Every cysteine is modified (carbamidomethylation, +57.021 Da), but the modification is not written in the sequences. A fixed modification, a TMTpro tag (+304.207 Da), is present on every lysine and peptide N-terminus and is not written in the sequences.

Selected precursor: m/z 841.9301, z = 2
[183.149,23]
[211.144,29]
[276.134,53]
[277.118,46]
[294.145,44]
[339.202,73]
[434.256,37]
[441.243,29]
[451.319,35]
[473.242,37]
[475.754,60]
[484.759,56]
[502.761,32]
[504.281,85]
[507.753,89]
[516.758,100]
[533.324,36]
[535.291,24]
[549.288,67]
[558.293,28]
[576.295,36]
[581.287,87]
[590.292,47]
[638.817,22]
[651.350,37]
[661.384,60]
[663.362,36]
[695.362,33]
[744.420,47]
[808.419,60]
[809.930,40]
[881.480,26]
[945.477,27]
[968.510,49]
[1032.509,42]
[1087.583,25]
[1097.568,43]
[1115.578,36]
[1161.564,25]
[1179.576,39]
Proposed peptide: EVQM(ox)HSFPLQF
Certainty: almost certain, 99%
PTMs: oxidation on M4
Formula: C71[13C]7H116N16[15N]2O21S
Calculated monoisotopic mass: 1681.8459 Da
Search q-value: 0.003
From protein: Leucine-rich PPR motif-containing protein, mitochondrial (LRPPRC, P42704)
Precursor neutral mass: 1681.846 Da
Residues the ladder does not order: Q10-F11
What each peak is:
[183.149,23] = internal PL-28
[211.144,29] = internal PL
[276.134,53] = y2-18
[277.118,46] = y2-17
[294.145,44] = y2
[339.202,73] = internal PLQ
[434.256,37] = b1
[441.243,29] = unknown
[451.319,35] = unknown
[473.242,37] = b5^2
[475.754,60] = unknown
[484.759,56] = unknown
[502.761,32] = unknown
[504.281,85] = y4
[507.753,89] = b6-18^2
[516.758,100] = b6^2
[533.324,36] = b2
[535.291,24] = unknown
[549.288,67] = unknown
[558.293,28] = unknown
[576.295,36] = unknown
[581.287,87] = b7-18^2
[590.292,47] = b7^2
[638.817,22] = b8^2
[651.350,37] = y5
[661.384,60] = b3
[663.362,36] = unknown
[695.362,33] = b9^2
[744.420,47] = b4-64
[808.419,60] = b4
[809.930,40] = prec-64^2
[881.480,26] = b5-64
[945.477,27] = b5
[968.510,49] = b6-64
[1032.509,42] = b6
[1087.583,25] = unknown
[1097.568,43] = unknown
[1115.578,36] = b7-64
[1161.564,25] = b7-18
[1179.576,39] = b7

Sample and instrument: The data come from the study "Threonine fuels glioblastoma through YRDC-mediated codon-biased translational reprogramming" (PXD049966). Material from Homo sapiens was analysed. The study asks how threonine and the tRNA t6A-modifying enzyme YRDC support elevated translation in glioblastoma stem cells. Proteomes of patient-derived glioblastoma stem cells grown in control or threonine-altered medium were compared using multiplexed TMTpro labelling. Experimental condition: strain: GSC456; material: glioblastoma stem cells; health: glioblastoma; fraction: 04. Proteins were proteolysed with trypsin. The spectra come from Orbitrap Fusion Lumos, and fragmentation was by HCD.